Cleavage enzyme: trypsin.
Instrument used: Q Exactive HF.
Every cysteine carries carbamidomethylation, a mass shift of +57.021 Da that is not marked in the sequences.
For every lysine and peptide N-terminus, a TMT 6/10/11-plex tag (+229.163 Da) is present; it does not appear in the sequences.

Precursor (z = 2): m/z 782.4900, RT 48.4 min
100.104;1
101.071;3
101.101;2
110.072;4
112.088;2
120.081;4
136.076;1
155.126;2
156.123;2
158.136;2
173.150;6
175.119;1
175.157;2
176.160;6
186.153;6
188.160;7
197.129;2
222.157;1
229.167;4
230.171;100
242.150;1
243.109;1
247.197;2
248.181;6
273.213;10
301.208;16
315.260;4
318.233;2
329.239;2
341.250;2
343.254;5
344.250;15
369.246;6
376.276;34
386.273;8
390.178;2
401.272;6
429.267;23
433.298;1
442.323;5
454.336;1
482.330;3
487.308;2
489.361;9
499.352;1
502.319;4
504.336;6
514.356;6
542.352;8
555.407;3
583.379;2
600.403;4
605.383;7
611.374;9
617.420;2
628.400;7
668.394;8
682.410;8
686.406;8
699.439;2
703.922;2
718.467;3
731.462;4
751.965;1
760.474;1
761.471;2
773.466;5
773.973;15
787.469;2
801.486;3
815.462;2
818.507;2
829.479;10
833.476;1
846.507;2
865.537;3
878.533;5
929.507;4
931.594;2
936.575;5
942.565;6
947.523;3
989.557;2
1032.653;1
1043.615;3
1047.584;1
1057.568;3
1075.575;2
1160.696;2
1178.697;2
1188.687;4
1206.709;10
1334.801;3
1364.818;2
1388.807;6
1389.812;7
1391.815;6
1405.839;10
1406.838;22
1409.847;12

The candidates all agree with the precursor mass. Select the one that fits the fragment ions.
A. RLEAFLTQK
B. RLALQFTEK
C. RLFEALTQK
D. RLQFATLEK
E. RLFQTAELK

Pick A, RLEAFLTQK. In terms of matched b and y ions, the counts are 13 for A, 5 for B, 9 for C, 5 for D and 6 for E.

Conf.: secure, 99%
Assignments: 101.071 is immonium Q; 112.088 is immonium R-NH3; 120.081 is immonium F; 230.171 is intact tag; 376.276 is y1; 386.273 is b1; 482.330 is b2-NH3; 487.308 is y2-NH3; 499.352 is b2; 504.336 is y2; 600.403 is a3; 605.383 is y3; 611.374 is b3-NH3; 628.400 is b3; 682.410 is b4-NH3; 699.439 is b4; 718.467 is y4; 773.973 is precursor-NH3^2+; 818.507 is a5; 829.479 is b5-NH3; 846.507 is b5; 865.537 is y5; 936.575 is y6; 942.565 is b6-NH3; 1043.615 is b7-NH3; 1160.696 is y8-H2O; 1178.697 is y8; 1188.687 is b8